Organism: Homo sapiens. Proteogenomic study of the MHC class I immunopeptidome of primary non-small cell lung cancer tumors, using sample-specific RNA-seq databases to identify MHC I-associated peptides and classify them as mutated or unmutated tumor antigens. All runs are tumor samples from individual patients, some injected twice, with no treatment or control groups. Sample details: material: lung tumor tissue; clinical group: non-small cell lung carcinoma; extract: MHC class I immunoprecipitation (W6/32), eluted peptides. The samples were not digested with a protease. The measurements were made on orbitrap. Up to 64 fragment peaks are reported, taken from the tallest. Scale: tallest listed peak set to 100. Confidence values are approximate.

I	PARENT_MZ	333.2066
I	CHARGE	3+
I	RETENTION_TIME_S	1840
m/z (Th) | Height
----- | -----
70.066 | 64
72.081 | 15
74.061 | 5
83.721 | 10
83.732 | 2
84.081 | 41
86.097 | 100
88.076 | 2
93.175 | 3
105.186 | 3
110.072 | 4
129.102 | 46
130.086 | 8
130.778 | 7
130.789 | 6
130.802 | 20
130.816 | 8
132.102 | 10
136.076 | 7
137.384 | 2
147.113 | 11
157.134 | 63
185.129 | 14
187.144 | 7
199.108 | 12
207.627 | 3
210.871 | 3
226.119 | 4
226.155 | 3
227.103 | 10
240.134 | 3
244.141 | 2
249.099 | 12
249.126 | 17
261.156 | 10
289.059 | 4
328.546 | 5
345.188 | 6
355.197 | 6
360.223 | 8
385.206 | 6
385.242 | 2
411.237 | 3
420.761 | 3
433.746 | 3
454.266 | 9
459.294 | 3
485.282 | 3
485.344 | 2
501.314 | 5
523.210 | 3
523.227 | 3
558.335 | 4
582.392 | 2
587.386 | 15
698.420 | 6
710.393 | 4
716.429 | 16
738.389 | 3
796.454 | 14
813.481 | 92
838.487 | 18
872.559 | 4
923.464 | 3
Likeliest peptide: ALPEKVVNK (near certain, 99%)
Formula: C45H80N12O13; Precursor error: +1.2 ppm; Matched intensity: 72%; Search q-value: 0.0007; Source protein: AT-rich interactive domain-containing protein 4B (ARID4B, Q4LE39); Position in protein: 407-415; Order not fixed by the main ion series: A1-L2
Fragment assignments: immonium P = 70.066 | immonium V = 72.081 | y1++ = 74.061 | immonium K-NH3 = 84.081 | immonium L/I = 86.097 | y1-H2O = 129.102 | y1-NH3 = 130.086 | y1 = 147.113 | a2 = 157.134 | b2 = 185.129 | int(PE-CO) = 199.108 | int(PE) = 227.103 | y2 = 261.156 | int(PEK) = 355.197 | y3 = 360.223 | int(PEKV) = 454.266 | y4 = 459.294 | y5 = 587.386 | y6-H2O = 698.420 | y6 = 716.429 | y7-NH3 = 796.454 | y7 = 813.481